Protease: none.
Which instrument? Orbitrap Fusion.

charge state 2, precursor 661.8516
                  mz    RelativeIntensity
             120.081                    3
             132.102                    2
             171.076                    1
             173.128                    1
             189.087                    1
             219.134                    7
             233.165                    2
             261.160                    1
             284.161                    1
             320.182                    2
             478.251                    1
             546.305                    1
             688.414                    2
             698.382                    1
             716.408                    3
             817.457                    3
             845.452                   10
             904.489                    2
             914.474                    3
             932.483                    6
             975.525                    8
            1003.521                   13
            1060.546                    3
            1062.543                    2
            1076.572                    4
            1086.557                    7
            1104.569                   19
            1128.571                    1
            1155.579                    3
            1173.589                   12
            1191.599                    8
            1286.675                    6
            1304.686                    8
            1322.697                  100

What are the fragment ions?
132.102  y1 +L
219.134  y2 +S
320.182  y3 +T
478.251  y5 +SA
1062.543  y10
261.160  b2 +FL
546.305  b4 +ER
716.408  b6 +GL
845.452  b7 +E
932.483  b8 +S
1003.521  b9 +A
1104.569  b10 +T
1191.599  b11 +S
914.474  b8-H2O
1086.557  b10-H2O
1173.589  b11-H2O
233.165  a2
688.414  a6
817.457  a7
904.489  a8
975.525  a9
1076.572  a10
1322.697  prec
171.076  int(TS-H2O)
189.087  int(TS)
120.081  imm(F)

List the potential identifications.
FLERGLESATSL (confidence 0.99)

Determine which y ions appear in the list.
y1, y2, y3, y5 and y10.

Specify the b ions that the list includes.
b2, b4, b6, b7, b8, b9, b10 and b11.

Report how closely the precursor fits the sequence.
Taking 661.8512 as the calculated m/z, the error equals +0.7 ppm.